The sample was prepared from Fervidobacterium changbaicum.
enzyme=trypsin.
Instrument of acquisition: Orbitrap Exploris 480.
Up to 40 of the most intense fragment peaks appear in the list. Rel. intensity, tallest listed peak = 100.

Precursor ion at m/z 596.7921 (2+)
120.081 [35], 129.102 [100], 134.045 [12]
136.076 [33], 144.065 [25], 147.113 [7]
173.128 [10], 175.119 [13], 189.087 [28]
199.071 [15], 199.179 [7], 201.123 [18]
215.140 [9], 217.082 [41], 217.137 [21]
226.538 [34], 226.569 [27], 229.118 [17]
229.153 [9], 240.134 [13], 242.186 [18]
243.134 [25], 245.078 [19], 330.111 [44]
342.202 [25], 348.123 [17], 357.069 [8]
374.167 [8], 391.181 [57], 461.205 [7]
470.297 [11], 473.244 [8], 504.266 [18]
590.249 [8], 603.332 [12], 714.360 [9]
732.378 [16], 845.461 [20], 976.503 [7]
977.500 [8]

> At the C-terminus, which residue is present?
D (aspartate).

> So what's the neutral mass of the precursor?
The m/z less the proton mass (1.00728), all multiplied by 2, is 1191.570 Da.

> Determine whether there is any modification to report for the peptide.
None to report.

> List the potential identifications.
DTMLEVIKED
Conf.: very high, 99%

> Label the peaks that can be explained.
y1 134.045 | a2 189.087 | b2-H2O 199.071 | int. EV-CO 201.123 | int. LE-CO 215.140 | b2 217.082 | int. EV 229.118 | int. IK 242.186 | int. LE 243.134 | y2-H2O 245.078 | b3-H2O 330.111 | int. LEV 342.202 | b3 348.123 | y3 391.181 | b4 461.205 | int. EVIK 470.297 | int. MLEV 473.244 | y4 504.266 | b5 590.249 | y5 603.332 | y6 732.378 | y7 845.461 | y8 976.503 | y8 13C 977.500

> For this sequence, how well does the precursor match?
Theoretical m/z = 596.7919, thus error = +0.3 ppm.